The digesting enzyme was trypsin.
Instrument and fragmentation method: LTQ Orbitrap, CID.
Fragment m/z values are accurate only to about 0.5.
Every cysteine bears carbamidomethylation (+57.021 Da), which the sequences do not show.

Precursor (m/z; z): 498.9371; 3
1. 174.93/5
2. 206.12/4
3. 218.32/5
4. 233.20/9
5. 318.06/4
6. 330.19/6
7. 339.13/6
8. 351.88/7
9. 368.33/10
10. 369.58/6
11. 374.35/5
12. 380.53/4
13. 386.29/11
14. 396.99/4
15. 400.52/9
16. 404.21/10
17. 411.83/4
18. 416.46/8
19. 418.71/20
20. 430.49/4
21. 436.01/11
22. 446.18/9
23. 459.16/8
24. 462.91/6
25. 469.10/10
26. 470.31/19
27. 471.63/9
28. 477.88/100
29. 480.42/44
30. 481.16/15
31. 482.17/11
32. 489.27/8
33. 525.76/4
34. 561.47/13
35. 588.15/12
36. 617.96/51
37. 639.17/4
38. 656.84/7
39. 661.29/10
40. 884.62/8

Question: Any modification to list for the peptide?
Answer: Yes, the peptide is modified: oxidation on M1.

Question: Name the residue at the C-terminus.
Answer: Lysine, K.

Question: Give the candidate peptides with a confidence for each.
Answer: M[Oxidation]ILDFIDKVGEAK - 0.95

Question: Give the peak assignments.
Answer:
y2	218.32
a2	233.20
y4-H2O	386.29
y4	404.21
y8(2+)	430.49
b4	489.27
y10(2+)	561.47
y11(2+)	617.96

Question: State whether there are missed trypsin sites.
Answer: The enzyme failed to cut after K8, giving a count of 1.

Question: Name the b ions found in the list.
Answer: b4.